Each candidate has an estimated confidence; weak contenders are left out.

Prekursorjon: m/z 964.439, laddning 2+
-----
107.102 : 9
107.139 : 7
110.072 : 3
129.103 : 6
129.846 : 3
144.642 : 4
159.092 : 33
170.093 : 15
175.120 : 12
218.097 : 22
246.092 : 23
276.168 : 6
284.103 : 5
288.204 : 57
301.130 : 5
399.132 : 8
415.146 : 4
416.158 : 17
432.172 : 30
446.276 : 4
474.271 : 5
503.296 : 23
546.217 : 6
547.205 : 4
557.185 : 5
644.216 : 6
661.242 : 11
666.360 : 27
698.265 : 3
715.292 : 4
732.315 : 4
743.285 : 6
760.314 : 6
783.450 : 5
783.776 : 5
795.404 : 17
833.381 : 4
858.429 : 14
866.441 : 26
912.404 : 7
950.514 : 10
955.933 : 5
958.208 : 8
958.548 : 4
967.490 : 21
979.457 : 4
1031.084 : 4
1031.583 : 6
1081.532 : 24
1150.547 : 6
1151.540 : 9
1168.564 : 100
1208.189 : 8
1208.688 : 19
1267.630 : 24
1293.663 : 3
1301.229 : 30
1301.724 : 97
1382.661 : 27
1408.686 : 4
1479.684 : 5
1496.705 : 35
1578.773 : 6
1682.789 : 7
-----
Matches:
  NMWNDVSNTAEYGGLTR [high, 99%]
Chemical formula: C81H122N24O29S
Calculated monoisotopic mass: 1926.8530 Da
Explained intensity: 60%
Bonds covered: 14 of 16
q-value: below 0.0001
Source protein: Ketol-acid reductoisomerase (NADP(+)) (ilvC, Q6LZH4)
Residues: 245-261
Species: Methanococcus maripaludis
Precursor neutral mass: 1926.863 Da
Order not fixed by the main ion series: N1-M2, G14-L15
Peak annotations: 159.092 (imm W) | 175.120 (y1) | 218.097 (a2) | 246.092 (b2) | 276.168 (y2) | 301.130 (int. WN) | 415.146 (b3-NH3) | 416.158 (int. WND) | 432.172 (b3) | 446.276 (y4) | 503.296 (y5) | 546.217 (b4) | 644.216 (b5-NH3) | 661.242 (b5) | 666.360 (y6) | 732.315 (a6) | 743.285 (b6-NH3) | 760.314 (b6) | 795.404 (y7) | 833.381 (y15-NH3^2) | 866.441 (y8) | 955.933 (prec-NH3^2) | 967.490 (y9) | 1081.532 (y10) | 1150.547 (y11-H2O) | 1151.540 (y11-NH3) | 1168.564 (y11) | 1267.630 (y12) | 1382.661 (y13) | 1479.684 (y14-NH3) | 1496.705 (y14) | 1682.789 (y15)

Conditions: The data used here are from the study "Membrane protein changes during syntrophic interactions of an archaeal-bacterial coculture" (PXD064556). Organisms in this study: Nitratidesulfovibrio vulgaris str. Hildenborough and Methanococcus maripaludis S2. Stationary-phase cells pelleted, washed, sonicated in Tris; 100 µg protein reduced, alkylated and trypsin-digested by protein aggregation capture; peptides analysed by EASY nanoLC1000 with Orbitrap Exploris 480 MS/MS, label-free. Recorded for this sample: material: whole cells; medium: CCMA medium, anaerobic, 37 °C; time: stationary phase. The sample was digested using trypsin. Fragmentation was carried out by HCD, with Orbitrap Exploris 480 as the instrument.